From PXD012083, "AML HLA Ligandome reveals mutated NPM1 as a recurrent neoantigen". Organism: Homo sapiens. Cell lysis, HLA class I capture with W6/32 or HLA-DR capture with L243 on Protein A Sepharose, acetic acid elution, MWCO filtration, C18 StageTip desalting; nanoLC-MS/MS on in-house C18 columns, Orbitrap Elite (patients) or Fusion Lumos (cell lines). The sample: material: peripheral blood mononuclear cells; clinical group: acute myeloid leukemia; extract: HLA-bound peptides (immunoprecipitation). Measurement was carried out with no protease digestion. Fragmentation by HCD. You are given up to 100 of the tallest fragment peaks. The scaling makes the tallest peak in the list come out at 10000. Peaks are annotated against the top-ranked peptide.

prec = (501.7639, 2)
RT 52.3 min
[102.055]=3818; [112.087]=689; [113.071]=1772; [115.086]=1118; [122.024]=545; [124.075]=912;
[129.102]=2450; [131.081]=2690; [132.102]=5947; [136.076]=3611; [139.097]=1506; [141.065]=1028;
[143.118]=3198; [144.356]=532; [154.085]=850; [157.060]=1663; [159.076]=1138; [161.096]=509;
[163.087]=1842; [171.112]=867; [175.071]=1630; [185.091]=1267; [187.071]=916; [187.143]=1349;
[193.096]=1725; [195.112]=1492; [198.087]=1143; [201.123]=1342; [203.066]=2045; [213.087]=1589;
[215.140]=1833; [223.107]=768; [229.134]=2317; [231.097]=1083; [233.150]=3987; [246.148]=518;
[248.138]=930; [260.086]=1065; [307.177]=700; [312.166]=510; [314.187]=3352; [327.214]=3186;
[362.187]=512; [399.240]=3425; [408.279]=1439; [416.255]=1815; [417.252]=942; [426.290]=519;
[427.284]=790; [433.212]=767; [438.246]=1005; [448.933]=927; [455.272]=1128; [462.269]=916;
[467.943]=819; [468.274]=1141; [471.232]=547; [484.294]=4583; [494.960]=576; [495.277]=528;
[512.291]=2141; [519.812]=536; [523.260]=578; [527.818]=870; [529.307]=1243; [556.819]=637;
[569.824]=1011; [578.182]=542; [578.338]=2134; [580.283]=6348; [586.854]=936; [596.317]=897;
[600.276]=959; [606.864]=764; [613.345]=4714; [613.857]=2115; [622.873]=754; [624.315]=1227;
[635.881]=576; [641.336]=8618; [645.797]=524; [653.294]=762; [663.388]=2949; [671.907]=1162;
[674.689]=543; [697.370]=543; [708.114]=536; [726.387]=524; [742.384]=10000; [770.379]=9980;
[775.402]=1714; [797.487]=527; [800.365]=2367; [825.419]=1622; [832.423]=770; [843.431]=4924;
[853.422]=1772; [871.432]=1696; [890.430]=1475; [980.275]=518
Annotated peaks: y1 +L (132.102); y2 +T (233.150); y7 (832.423); b2 +GL (171.112); b3 +R (327.214); b4 +Q (455.272); b5 +G (512.291); b6 +E (641.336); b7 +E (770.379); b8 +T (871.432); y2-H2O (215.140); b4-NH3 (438.246); b5-NH3++ (248.138); b6-NH3 (624.315); b6-H2O++ (312.166); b8-H2O (853.422); a2 (143.118); a6 (613.345); a7 (742.384); a8 (843.431); int. RQGE (471.232); Imm-E (102.055); Imm-R-NH3 (112.087)
Plausible peptides:
  GLRQGEETL (very high)
Chemical formula: C41H71N13O16; Calculated mass: 1001.5142 Da; Error: -0.9 ppm; Matched intensity: 42%; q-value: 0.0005; From protein: Hexokinase-3 (HK3, P52790); Residues: 8-16; Organism: Homo sapiens; Neutral mass: 1001.513 Da
Likely interfering peptide: SDGYGSGRGF (2+, m/z 501.72): b2 (203.066); y2 (223.107); b3 (260.086); y5 (523.260); y6 (580.283); y8 (800.365)